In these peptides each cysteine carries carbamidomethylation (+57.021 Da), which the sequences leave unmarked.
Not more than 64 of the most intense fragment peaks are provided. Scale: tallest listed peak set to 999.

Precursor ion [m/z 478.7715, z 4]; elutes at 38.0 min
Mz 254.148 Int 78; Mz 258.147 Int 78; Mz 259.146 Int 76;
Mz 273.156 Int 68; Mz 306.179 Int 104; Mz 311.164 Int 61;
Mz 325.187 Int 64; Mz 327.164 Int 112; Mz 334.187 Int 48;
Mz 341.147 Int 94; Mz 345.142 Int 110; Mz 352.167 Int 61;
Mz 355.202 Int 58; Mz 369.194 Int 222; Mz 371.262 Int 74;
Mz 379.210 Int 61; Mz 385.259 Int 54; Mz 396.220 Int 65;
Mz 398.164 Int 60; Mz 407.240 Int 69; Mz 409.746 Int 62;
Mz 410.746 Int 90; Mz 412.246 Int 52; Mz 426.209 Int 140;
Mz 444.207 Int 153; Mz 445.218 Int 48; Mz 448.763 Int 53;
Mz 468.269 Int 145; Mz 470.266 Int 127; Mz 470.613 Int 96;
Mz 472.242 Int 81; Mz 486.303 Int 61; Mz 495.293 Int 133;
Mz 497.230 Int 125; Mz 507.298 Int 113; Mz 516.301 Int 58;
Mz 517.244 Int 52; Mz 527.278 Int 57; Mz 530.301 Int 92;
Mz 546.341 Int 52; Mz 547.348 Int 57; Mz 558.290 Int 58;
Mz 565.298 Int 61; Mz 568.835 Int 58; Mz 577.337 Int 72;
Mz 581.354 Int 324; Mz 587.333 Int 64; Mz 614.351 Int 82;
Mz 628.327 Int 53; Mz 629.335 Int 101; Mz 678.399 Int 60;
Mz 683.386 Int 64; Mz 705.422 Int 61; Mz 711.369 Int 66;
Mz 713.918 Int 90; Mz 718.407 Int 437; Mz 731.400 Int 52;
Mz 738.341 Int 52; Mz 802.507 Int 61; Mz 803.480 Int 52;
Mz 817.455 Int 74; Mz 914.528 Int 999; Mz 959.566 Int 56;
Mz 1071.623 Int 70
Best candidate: ITDGVAALTGVPVHIVHGR (firm, 99%)
Modifications: none
Formula: C85H142N26O24
Share of listed intensity explained: 43%
Bond coverage: 9 of 18
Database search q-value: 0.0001
From protein: Proline iminopeptidase (CCNA_01567, A0A0H3C8E6)
Residues: 288-306
Organism: Caulobacter vibrioides
Peptide ends: one end was not made by the enzyme
Peak annotations: 254.148 = internal GVP | 334.187 = internal PVH | 352.167 = y3-NH3 | 369.194 = y3 | 407.240 = internal IVHG | 468.269 = y4 | 507.298 = y9(2+) | 546.341 = internal PVHIV | 577.337 = y11-H2O(2+) | 581.354 = y5 | 628.327 = b7 | 678.399 = y13(2+) | 713.918 = y14(2+) | 718.407 = y6 | 914.528 = y8

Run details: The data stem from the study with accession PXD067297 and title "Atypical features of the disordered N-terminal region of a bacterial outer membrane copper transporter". The sample analysed here came from Caulobacter vibrioides NA1000. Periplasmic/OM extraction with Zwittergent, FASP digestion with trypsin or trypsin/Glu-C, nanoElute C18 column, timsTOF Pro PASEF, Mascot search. Sample details: strain: NA1000; medium: PYE. Digestion was done with trypsin. Tandem mass spectra were obtained on timsTOF Pro.